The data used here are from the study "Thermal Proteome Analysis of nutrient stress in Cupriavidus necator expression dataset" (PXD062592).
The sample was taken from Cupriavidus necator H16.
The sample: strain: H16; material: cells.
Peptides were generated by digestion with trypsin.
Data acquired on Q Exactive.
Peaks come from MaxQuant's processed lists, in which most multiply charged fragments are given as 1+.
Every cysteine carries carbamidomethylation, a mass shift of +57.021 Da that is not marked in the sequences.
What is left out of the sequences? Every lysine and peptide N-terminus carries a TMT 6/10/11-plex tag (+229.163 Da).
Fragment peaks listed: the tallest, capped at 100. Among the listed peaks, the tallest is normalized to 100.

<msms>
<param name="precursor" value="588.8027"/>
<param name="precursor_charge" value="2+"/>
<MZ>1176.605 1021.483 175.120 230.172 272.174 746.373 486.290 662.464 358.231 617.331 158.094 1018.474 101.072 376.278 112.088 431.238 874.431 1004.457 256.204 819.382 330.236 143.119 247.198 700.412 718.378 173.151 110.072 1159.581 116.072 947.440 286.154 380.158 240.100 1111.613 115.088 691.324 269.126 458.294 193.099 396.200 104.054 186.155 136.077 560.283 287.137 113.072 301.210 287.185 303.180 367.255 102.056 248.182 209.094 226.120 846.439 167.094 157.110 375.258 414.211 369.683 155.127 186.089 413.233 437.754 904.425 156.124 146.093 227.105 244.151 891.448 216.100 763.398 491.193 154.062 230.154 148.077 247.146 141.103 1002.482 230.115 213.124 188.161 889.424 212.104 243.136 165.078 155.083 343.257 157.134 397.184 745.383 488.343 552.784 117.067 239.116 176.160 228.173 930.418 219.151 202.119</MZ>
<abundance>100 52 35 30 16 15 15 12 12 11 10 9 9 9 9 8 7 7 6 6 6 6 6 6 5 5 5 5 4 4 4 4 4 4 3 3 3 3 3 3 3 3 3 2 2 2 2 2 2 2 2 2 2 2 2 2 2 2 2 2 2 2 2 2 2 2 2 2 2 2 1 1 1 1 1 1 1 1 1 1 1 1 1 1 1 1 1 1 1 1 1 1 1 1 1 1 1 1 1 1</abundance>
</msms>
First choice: QQMEQQR (prob. 55%); alternatively QMQEQQR (prob. 45%)
Observed mass: 1175.591 Da
Fragment ions for the first candidate: 175.120 [y1], 303.180 [y2], 431.238 [y3], 560.283 [y4], 691.324 [y5], 819.382 [y6], 358.231 [b1], 486.290 [b2], 617.331 [b3], 746.373 [b4], 874.431 [b5], 157.110 [y1-H2O], 158.094 [y1-NH3], 286.154 [y2-NH3], 414.211 [y3-NH3], 330.236 [a1], 458.294 [a2], 718.378 [a4], 846.439 [a5], 1176.605 [prec], 101.072 [imm(Q)], 102.056 [imm(E)], 104.054 [imm(M)], 112.088 [imm(R-NH3)], 230.172 [intact tag]